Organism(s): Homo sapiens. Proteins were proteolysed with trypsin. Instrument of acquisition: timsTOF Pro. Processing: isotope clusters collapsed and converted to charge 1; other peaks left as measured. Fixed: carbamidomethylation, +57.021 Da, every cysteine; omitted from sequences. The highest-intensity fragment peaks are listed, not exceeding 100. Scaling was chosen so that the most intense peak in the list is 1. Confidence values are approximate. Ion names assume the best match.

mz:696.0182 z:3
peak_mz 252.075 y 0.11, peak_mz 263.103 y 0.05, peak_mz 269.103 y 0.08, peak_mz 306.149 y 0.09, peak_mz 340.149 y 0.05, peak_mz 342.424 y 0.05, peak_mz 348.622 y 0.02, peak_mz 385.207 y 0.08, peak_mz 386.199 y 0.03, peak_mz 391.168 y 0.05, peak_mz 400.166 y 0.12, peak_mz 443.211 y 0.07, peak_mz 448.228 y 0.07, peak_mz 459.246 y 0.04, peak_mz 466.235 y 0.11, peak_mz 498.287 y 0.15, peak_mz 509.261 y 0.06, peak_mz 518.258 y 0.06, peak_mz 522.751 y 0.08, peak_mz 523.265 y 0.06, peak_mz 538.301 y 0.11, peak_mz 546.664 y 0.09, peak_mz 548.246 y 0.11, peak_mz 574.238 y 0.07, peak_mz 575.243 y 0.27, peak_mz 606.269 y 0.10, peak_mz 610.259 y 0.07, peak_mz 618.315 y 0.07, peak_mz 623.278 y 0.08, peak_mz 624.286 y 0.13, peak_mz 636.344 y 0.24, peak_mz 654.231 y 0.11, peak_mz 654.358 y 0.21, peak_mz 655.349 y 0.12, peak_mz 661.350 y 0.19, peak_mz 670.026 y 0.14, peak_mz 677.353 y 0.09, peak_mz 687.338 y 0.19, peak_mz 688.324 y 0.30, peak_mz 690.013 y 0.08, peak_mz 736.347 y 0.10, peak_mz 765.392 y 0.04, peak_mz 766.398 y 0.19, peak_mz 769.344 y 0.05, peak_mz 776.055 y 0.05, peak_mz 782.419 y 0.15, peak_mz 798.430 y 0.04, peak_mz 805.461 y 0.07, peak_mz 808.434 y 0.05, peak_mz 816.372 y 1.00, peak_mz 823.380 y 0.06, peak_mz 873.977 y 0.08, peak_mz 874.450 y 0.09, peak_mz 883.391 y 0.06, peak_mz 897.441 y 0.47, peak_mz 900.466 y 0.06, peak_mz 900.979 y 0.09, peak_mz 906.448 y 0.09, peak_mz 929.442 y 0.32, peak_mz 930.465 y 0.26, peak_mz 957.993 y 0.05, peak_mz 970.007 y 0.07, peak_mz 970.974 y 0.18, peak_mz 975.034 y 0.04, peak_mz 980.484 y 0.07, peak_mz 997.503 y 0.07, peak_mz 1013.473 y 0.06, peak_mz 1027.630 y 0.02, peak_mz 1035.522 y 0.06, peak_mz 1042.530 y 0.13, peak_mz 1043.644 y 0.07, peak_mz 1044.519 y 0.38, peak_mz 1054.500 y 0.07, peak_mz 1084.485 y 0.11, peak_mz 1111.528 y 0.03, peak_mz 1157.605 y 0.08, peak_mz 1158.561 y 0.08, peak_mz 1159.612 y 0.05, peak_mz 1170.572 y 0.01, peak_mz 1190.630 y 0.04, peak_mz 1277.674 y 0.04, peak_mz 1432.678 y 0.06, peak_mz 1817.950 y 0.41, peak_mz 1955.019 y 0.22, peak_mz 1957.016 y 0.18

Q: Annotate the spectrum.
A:
m/z 654.358: y(6)
m/z 782.419: y(7) +Q
m/z 897.441: y(8) +D
m/z 1044.519: y(9) +F
m/z 522.751: y(9)++
m/z 1157.605: y(10) +L
m/z 1817.950: y(16)
m/z 1955.019: y(17) +H
m/z 269.103: b(2) +MH
m/z 340.149: b(3) +A
m/z 574.238: b(5) +YA
m/z 687.338: b(6) +L
m/z 816.372: b(7) +E
m/z 929.442: b(8) +L
m/z 1042.530: b(9) +L
m/z 1432.678: b(12) +FDQ
m/z 906.448: b(15)++ +LHE
m/z 386.199: y(4)-H2O
m/z 523.265: y(5)-H2O
m/z 636.344: y(6)-H2O
m/z 765.392: y(7)-NH3
m/z 900.466: y(16)-H2O++
m/z 900.979: y(16)-NH3++
m/z 690.013: precursor-H2O+++
m/z 263.103: int FD

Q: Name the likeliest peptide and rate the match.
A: MHAYALELLFDQLHEGAK (confidence 0.99)